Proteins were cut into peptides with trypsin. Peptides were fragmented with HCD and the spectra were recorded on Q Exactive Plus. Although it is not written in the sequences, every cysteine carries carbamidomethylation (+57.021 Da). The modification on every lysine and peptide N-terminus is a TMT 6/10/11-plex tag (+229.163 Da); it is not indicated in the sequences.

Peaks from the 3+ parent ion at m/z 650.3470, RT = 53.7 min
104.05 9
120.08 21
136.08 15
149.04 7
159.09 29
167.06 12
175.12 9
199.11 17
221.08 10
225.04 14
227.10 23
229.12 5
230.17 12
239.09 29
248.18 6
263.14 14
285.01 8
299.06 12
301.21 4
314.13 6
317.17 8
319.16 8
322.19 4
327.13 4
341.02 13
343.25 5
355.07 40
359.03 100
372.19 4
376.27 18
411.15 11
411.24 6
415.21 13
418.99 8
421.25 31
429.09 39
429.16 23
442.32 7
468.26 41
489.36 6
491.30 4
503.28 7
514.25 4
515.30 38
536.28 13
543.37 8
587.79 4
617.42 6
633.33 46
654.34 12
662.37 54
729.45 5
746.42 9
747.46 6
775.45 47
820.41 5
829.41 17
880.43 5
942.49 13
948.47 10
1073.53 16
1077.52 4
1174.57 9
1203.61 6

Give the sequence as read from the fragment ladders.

The precursor has m/z 650.3470 and charge 3+, which gives a neutral mass of 1948.019 Da.

y series, read from the C-terminus, starting from water plus a proton (19.018):
y1 175.12: +156.10 = R
y2 322.19: +147.07 = F
y3 421.25: +99.06 = V
y4 536.28: +115.03 = maybe D
y5 633.33: +97.05 = P
y6 746.42: +113.09 = L/I
y8 948.47: +202.05 = a mass that would fit D + S
y9 1077.52: +129.05 = E
y10 1174.57: +97.05 = P
Final y -> MH+: 774.46 = a gap, left open

Reading from the N-terminal end, the b series starts at a proton (1.007):
b1 301.21: +300.20 = A with the terminal +229.16
b3 515.30: +214.09 = a mass that would fit D + V
b4 662.37: +147.07 = F
b5 775.45: +113.08 = L/I
b? 1203.61: +428.16 = a gap, left open

Combined: A<gap 214.09>FLPE<gap 202.05>LP<gap 115.03>VFR. These steps give only the mass of each gap. Read L as L or I.

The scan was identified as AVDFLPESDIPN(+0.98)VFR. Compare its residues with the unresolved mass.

- VD: calculated 214.095, observed 214.09
- SD: calculated 202.059, observed 202.05
- N(+0.98): calculated 115.027, observed 115.03
Peptide mass: 1948.014 Da (calculated).

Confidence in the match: 0.99
Identified fragments:
175.12	y1
322.19	y2
421.25	y3
536.28	y4
633.33	y5
317.17	y5++
746.42	y6
948.47	y8
1077.52	y9
1174.57	y10
587.79	y10++
301.21	b1
515.30	b3
662.37	b4
775.45	b5
1203.61	b9
747.46	a5
314.13	PES internal
429.16	PESD internal
120.08	F immonium
230.17	intact tag